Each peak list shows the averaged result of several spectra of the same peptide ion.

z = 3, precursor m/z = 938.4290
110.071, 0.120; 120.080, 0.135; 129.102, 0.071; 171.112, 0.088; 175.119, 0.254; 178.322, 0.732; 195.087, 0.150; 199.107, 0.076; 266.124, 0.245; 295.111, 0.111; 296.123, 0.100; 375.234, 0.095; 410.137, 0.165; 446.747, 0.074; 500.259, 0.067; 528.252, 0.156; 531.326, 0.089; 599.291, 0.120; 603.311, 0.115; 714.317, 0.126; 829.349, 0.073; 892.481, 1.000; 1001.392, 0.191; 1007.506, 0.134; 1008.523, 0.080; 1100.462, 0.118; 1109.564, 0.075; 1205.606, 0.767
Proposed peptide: GHAYVADN[Deamidated]GDVM[Oxidation]FDVPTDPTYGVLSR
Estimated confidence: 99%
Modified residues: deamidation on N8 and oxidation on M12; Formula: C123H181N31O43S; Calculated monoisotopic mass: 2812.2650 Da; Intensity explained: 82%; Bond coverage: 14 of 25; From protein: Cysteine--tRNA ligase (cysS, P21888)
Peak labels: y8 892.481, y11 1205.606, y1 175.119, b3 266.124, b10 1001.392, int(M[Oxidation]FD) 410.137, b5 528.252, b2 195.087, Imm-F 120.080, y9 1007.506, b7 714.317, Imm-H 110.071, b6 599.291, b11 1100.462, y11^2 603.311, int(M[Oxidation]F) 295.111, y3 375.234, y5 531.326, int(VA) 171.112, y9 isotope 1008.523, int(PT) 199.107, y8^2 446.747, b8 829.349, a5 500.259

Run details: The sample originates from Escherichia coli. Fragmentation: HCD.